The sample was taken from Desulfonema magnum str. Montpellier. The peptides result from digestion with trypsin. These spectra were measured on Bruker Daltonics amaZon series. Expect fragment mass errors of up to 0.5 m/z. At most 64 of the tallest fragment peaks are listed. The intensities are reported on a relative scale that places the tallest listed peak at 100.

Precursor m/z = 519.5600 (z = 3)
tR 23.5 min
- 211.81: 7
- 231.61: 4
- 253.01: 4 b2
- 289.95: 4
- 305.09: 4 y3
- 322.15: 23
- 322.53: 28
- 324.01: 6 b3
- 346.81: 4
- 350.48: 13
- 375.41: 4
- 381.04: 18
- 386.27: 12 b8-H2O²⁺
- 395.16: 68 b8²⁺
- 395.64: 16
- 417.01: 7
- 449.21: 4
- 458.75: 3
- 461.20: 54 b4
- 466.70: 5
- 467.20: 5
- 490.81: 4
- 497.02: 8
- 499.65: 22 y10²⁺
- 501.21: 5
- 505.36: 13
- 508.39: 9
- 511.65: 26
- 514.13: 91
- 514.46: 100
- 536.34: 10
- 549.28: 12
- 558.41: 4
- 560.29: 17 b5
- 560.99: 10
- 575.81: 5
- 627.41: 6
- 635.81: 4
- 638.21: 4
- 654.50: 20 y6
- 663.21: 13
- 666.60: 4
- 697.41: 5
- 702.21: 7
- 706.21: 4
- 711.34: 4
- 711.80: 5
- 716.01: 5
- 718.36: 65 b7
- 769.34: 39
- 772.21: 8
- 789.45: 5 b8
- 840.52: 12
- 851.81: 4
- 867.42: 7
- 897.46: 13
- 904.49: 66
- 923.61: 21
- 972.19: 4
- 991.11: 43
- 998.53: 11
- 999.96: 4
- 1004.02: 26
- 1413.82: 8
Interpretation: HDAHVTGANGYEASK
Confidence in the match: good, 90%
Modified residues: none
Theoretical neutral mass: 1555.7015 Da
Share of listed intensity explained: 26%
Bond coverage: 8 of 14
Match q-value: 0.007
Protein match: Malate dehydrogenase (mdh1, A0A975BMF4)
Location: 55-69
Residues the ladder does not order: H1-D2, T6-G7, G10-E12, A13-K15